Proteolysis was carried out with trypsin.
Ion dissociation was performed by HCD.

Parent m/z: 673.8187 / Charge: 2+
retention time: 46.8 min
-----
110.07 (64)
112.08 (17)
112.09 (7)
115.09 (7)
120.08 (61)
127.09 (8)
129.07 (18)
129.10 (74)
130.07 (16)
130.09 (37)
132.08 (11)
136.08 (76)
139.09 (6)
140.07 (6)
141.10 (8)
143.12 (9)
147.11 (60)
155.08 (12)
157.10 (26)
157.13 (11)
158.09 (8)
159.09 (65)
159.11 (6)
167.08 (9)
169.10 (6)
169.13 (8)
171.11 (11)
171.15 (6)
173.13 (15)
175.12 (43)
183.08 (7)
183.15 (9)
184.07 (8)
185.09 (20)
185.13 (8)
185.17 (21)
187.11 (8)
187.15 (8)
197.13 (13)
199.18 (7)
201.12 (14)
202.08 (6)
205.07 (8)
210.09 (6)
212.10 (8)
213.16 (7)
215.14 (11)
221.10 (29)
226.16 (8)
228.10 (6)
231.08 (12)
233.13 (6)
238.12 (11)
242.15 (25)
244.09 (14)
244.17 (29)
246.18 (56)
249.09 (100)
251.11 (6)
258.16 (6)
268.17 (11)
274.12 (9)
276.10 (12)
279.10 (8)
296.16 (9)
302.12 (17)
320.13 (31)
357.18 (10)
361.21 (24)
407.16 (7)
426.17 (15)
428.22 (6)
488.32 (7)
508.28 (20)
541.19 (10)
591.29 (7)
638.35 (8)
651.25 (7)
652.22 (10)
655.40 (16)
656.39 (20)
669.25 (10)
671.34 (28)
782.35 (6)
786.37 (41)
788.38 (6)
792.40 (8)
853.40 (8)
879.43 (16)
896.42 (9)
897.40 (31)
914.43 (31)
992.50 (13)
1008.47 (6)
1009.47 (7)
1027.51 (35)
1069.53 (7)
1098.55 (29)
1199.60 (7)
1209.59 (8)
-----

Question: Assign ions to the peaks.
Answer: 147.11 -> y1 | 246.18 -> y2 | 361.21 -> y3 | 508.28 -> y4 | 671.34 -> y5 | 786.37 -> y6 | 914.43 -> y7 | 1027.51 -> y8 | 1098.55 -> y9 | 1199.60 -> y10 | 249.09 -> b2 | 320.13 -> b3 | 129.10 -> y1-H2O | 130.09 -> y1-NH3 | 896.42 -> y7-H2O | 897.40 -> y7-NH3 | 591.29 -> y10-H2O^2 | 185.09 -> b2-CH4SO | 231.08 -> b2-H2O | 302.12 -> b3-H2O | 221.10 -> a2 | 157.13 -> int(AL-CO) | 185.13 -> int(AL) | 242.15 -> int(LQ) | 244.09 -> int(QD) | 279.10 -> int(DY) | 357.18 -> int(LQD) | 407.16 -> int(QDY) | 426.17 -> int(DYF) | 428.22 -> int(ALQD) | 120.08 -> immonium F | 136.08 -> immonium Y

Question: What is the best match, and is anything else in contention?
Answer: M[+15.9949]TALQDYFDVK
Certainty: very high

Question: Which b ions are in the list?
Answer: b2 and b3.